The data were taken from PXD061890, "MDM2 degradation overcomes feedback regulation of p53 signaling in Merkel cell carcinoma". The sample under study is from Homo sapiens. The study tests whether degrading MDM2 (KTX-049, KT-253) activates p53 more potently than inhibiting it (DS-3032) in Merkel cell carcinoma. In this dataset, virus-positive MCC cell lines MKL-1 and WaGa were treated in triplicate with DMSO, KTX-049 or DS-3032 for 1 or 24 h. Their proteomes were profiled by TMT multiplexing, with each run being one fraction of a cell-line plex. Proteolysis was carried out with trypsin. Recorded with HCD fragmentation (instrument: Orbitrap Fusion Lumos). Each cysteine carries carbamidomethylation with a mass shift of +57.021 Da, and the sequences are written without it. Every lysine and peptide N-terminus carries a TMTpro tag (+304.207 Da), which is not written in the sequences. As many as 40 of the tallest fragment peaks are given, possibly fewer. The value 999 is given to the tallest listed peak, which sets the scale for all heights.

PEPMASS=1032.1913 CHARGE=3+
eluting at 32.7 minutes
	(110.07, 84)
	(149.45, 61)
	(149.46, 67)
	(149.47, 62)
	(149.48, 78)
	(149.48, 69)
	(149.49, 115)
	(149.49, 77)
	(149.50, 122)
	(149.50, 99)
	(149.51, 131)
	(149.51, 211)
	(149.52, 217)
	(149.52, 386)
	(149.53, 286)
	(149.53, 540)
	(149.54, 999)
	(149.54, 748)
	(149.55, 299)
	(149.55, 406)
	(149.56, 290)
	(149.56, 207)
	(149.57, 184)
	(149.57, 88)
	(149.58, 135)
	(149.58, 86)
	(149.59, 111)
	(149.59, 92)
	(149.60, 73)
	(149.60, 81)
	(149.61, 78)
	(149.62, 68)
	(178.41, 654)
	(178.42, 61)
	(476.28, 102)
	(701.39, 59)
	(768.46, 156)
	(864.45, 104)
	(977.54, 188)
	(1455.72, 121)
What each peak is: y4 (768.46), y11 (1455.72), b2 (476.28), b4 (701.39), b5 (864.45), b6 (977.54), immonium H (110.07)
Proposed sequence: GNPQYLPLDEAHPTGGCTNPYGK
Conf.: fairly high
Molecular formula: C124[13C]14H210N32[15N]4O42S
Intensity explained: 10%
Bonds covered: 6 of 22
Source protein: UDP-glucose 4-epimerase (GALE, Q14376)
Location: 137-159
Neutral mass: 3093.552 Da
Specificity: one end was not made by the enzyme
Stretches of unproven order: G1-N2, P3-Q4, P7-H12, P13-N19, P20-K23